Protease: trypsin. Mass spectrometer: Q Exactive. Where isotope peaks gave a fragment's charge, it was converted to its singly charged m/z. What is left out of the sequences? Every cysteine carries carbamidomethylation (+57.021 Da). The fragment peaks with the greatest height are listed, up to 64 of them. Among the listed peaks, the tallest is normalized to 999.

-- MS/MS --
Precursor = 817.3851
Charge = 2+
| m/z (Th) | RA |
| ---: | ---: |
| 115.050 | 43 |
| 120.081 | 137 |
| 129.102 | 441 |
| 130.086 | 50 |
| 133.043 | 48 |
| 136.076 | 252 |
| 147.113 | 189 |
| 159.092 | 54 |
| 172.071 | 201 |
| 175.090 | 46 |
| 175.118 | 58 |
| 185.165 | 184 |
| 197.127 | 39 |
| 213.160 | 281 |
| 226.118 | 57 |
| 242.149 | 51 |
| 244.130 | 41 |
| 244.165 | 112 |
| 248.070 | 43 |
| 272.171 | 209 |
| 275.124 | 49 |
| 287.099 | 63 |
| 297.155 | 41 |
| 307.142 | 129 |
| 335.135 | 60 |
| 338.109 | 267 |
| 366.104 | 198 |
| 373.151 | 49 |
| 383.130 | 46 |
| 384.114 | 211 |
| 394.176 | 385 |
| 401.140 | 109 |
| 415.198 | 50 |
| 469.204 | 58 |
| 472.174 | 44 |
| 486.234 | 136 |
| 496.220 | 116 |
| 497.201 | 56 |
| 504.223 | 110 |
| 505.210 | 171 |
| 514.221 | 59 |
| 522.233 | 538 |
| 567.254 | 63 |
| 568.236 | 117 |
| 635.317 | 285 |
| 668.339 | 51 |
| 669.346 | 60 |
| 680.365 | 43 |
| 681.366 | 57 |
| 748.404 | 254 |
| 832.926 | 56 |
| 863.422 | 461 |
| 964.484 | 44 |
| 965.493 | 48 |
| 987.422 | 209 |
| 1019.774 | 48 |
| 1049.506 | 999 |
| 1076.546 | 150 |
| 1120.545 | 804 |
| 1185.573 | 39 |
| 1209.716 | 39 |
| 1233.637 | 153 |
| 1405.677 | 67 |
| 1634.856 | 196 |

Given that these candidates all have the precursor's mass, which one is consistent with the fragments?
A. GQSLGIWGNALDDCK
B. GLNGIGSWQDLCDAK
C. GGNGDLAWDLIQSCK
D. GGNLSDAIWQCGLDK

The answer is C. Matched b and y ions by option: 2 for A, 1 for B, 14 for C and 3 for D.

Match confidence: secure
Ions assigned:
ion	m/z
y8	1049.506
y9	1120.545
y4	522.233
y7	863.422
y1-H2O	129.102
y3	394.176
y5	635.317
y6	748.404
b5-NH3	384.114
int(GN)	172.071
y1	147.113
y4-NH3	505.210
y10	1233.637
a6	486.234
y2	307.142
b7-NH3	568.236
b6-H2O	496.220
y4-H2O	504.223
b5	401.140
y12	1405.677
b7-H2O	567.254
int(NGD)	287.099
b6	514.221
b6-NH3	497.201
immonium W	159.092
int(IQ)	242.149
y1-NH3	130.086
int(WDL)	415.198
int(AWD)	373.151
immonium C(cam)	133.043
b5-H2O	383.130
b2	115.050
int(SC)	248.070